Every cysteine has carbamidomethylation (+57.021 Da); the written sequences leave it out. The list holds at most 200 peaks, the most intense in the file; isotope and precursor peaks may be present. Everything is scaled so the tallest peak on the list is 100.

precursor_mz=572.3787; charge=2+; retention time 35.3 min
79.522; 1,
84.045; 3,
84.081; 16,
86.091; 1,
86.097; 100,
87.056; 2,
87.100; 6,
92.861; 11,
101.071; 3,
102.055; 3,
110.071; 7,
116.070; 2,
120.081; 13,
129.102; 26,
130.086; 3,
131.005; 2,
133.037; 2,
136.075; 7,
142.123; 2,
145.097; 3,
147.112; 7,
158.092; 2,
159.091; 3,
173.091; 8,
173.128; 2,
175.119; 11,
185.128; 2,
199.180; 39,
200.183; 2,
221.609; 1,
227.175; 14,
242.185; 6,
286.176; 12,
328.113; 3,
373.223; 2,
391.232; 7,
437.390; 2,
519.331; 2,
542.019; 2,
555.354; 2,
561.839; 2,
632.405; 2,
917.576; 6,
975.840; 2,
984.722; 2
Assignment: IITAIIKPFK (0.98)
Modified residues: none
Molecular formula: C57H98N12O12
Theoretical neutral mass: 1142.7427 Da
Precursor error: +0.1 ppm
Intensity explained: 78%
Observed mass: 1142.743 Da
Matched peaks:
mz,ion
86.097,L/I immonium
199.180,a2
129.102,y1-H2O
84.081,K-NH3 immonium
227.175,b2
120.081,F immonium
286.176,int. ITA
173.091,int. TA
147.112,y1
391.232,y3
87.100,L/I immonium isotope
242.185,int. IK
917.576,y8
130.086,y1-NH3
145.097,int. TA-CO
200.183,a2 isotope
185.128,int. AI
632.405,y5
519.331,y4
373.223,y3-H2O

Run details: Experimental condition: organism: bioreactor microbial community (Methylocystis, Pseudoxanthomonas, Meiothermus); treatment: methane with selenate as electron acceptor. The digesting enzyme was trypsin. Spectra from Q Exactive Plus, fragmentation method HCD.